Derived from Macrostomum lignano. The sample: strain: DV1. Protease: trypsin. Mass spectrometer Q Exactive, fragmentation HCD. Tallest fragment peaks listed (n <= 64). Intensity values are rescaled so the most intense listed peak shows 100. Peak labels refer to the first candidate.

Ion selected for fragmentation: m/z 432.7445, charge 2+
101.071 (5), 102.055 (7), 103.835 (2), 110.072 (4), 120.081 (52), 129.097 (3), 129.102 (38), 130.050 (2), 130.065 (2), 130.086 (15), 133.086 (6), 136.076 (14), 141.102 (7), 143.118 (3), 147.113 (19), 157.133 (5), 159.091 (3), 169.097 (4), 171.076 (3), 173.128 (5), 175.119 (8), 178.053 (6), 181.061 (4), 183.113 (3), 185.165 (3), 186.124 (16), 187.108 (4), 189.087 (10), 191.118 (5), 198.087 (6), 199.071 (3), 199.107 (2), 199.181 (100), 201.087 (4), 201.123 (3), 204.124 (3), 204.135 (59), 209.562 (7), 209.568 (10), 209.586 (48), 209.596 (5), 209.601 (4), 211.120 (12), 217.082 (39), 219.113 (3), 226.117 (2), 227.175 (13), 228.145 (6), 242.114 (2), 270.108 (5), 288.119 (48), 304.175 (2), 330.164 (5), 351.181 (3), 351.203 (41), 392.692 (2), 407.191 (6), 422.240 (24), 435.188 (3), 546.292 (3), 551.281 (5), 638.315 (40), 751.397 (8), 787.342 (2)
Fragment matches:
y1 147.113
y2 204.135
y3 351.203
y4 422.240
y5 551.281
y6 638.315
y7 751.397
b2 227.175
y1-H2O 129.102
y1-NH3 130.086
y2-H2O 186.124
y2-NH3 187.108
a2 199.181
internal LS-CO 173.128
internal LS-H2O 183.113
internal SE-CO 189.087
internal AF-CO 191.118
internal SE-H2O 199.071
internal EA 201.087
internal LS 201.123
internal SE 217.082
internal AF 219.113
internal SEA-H2O 270.108
internal SEA 288.119
internal LSE 330.164
internal SEAF 435.188
immonium E 102.055
immonium F 120.081
Best hit: LLSEAFGK - firm, 99%
Precursor mass error: -0.9 ppm
Matched intensity: 73%
Bonds covered: 7 of 7
Observed mass: 863.474 Da
Order not fixed by the main ion series: none